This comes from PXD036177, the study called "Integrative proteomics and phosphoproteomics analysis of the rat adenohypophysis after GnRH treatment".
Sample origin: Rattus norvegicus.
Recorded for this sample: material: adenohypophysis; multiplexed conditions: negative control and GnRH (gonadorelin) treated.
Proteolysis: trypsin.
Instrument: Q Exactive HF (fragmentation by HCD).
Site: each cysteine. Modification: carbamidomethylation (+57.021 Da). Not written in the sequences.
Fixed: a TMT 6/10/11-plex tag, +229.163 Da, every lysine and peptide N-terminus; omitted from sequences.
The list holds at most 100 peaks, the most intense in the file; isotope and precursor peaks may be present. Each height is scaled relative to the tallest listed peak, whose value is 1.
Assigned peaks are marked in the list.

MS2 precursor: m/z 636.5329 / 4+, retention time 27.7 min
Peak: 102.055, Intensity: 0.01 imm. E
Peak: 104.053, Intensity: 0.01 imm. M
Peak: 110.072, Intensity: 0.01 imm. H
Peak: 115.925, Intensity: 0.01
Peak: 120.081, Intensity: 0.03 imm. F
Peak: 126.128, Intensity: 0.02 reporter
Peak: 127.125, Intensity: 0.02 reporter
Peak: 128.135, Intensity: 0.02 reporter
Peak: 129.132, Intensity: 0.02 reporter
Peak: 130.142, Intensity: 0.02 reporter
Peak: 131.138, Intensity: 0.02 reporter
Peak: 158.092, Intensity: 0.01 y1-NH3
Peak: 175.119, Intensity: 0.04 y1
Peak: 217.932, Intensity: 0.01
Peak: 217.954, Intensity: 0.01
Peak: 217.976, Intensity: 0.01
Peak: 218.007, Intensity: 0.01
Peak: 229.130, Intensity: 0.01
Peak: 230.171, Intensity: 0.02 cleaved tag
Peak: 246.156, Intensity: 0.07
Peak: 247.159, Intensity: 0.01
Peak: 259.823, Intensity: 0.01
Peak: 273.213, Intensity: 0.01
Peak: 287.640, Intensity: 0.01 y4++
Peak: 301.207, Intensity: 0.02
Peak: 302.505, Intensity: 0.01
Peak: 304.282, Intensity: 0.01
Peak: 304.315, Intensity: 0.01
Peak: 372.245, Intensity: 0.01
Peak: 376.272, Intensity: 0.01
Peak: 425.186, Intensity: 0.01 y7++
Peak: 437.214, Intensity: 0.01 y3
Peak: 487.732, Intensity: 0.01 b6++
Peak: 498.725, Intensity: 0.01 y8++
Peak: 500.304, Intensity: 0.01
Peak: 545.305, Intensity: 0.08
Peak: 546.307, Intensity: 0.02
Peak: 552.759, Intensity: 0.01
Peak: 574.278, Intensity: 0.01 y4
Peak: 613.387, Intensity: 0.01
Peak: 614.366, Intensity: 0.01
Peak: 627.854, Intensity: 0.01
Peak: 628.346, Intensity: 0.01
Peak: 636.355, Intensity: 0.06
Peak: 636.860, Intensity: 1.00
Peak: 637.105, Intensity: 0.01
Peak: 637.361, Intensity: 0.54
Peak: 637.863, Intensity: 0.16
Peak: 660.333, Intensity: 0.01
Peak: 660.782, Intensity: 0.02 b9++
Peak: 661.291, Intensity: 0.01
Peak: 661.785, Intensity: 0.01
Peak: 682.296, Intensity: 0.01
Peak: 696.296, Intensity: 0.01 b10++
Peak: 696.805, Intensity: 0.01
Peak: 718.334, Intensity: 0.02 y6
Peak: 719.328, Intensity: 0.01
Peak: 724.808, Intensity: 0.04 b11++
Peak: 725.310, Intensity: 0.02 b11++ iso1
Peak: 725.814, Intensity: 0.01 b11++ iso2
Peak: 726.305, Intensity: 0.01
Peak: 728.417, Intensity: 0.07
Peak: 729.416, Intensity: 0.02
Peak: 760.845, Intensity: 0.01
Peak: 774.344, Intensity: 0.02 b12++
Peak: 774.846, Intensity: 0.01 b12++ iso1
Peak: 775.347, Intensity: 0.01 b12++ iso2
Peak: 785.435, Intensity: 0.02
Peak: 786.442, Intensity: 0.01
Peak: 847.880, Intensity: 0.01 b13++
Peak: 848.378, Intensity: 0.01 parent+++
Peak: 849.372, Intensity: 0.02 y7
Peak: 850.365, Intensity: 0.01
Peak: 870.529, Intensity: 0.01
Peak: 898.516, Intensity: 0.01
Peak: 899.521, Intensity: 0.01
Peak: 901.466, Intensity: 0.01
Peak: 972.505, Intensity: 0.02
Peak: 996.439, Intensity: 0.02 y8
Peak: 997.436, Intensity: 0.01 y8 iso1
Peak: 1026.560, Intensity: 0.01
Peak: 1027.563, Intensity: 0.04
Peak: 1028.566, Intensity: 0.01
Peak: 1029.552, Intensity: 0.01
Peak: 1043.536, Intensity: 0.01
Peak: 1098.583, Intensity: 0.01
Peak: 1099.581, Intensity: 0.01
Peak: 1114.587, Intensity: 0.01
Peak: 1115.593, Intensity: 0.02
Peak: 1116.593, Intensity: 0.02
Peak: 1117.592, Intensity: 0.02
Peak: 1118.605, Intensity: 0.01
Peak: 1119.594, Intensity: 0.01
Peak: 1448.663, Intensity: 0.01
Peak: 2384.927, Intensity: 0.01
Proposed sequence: RECPSDECGAGVFMGSHFDR (99%)
PTMs: only the fixed ones | Calculated monoisotopic mass: 2542.0991 Da | Precursor mass error: +1.4 ppm | Share of listed intensity explained: 15% | Neutral mass: 2542.102 Da
Another precursor seems to contribute: AAQLDGLEAR, charge 2, m/z 636.86; its peaks: y2 246.16, b2 372.25, b3 500.30, y5 545.31, b4 613.39, y6 660.33, b5 728.42, b6 785.44, b7 898.52, b8 1027.56